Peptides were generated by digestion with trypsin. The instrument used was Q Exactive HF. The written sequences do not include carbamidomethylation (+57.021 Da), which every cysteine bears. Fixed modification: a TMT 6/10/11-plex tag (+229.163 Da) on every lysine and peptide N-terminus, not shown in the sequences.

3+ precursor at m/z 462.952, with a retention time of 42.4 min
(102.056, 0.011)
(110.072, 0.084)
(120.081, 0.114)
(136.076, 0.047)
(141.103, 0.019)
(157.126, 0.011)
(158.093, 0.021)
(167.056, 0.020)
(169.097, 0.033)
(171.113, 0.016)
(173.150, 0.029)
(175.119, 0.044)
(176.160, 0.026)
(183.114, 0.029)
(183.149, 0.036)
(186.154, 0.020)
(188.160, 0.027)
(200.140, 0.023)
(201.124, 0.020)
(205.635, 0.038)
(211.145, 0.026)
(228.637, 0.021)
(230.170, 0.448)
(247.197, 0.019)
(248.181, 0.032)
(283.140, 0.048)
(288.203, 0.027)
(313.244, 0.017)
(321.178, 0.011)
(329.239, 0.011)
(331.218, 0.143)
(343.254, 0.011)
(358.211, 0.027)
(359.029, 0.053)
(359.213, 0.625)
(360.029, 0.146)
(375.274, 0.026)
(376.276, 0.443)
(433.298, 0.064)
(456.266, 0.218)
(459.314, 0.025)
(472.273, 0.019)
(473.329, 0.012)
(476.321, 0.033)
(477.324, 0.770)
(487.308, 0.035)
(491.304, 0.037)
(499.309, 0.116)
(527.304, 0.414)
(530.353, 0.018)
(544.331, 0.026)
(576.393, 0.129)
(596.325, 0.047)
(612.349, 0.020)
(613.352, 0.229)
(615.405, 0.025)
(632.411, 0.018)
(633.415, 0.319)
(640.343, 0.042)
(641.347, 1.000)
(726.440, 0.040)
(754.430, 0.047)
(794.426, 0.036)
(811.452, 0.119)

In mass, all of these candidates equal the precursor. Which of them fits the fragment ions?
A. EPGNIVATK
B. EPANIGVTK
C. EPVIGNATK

B.

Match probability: 99%
Identified fragments:
imm. E 102.056
internal PA-CO 141.103
internal PA 169.097
internal IG 171.113
internal VT-H2O 183.114
internal VT 201.124
cleaved tag 230.170
internal PAN 283.140
a1+ 331.218
b1+ 359.213
y1+ 376.276
b2+ 456.266
y2-H2O+ 459.314
y2+ 477.324
a3+ 499.309
b3+ 527.304
y3+ 576.393
a4+ 613.352
y4-H2O+ 615.405
y4+ 633.415
b4+ 641.347
a5+ 726.440
b5+ 754.430
b6-NH3+ 794.426
b6+ 811.452